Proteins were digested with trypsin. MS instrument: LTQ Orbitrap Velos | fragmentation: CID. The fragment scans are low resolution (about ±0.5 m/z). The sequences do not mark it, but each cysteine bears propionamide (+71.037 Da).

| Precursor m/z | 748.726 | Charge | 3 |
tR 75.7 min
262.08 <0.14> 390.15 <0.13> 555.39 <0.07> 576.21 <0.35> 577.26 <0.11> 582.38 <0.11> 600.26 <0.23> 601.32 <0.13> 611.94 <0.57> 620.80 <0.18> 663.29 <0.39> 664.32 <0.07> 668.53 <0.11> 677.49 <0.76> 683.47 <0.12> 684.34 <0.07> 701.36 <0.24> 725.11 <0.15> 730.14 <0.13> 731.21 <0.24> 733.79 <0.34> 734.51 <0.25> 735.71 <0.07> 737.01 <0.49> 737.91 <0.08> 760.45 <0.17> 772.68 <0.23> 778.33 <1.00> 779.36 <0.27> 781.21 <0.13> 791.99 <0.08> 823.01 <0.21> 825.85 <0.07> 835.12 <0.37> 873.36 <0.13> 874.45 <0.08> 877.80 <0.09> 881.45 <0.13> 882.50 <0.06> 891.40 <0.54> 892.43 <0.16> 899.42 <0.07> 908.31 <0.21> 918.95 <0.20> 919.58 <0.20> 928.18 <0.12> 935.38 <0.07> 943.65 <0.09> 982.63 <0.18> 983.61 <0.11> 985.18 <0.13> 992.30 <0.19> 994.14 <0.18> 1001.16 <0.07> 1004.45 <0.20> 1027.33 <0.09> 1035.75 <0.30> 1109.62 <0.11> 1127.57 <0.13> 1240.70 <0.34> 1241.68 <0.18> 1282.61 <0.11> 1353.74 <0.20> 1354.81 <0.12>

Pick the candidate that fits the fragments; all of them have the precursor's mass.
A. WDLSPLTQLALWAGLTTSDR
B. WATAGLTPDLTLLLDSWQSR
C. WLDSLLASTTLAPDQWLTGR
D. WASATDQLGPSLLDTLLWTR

Select B (WATAGLTPDLTLLLDSWQSR). The matched b and y ions number 1 for A, 17 for B, 1 for C and 4 for D.

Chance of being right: 0.99
Explained peaks: 778.33 y6; 677.49 b13++; 611.94 b12-H2O++; 891.40 y7; 663.29 y5; 835.12 b16++; 576.21 y4; 733.79 b14++; 1240.70 b12; 1035.75 b19++; 779.36 y6 M+1; 701.36 b7; 772.68 y13++; 600.26 b6; 908.31 y16++; 823.01 y14++; 1004.45 y8; 1353.74 b13; 918.95 b17-H2O++; 992.30 b18++; 1241.68 b12 M+1; 620.80 b12++; 994.14 y18++; 892.43 y7 M+1; 725.11 b14-H2O++; 262.08 y2; 390.15 y3; 985.18 y18-H2O++; 1127.57 b11; 873.36 y7-H2O; 1354.81 b13 M+1; 928.18 b17++; 668.53 b13-H2O++; 577.26 y4 M+1; 943.65 y17++; 555.39 b11-H2O++; 825.85 b16-H2O++; 664.32 y5 M+1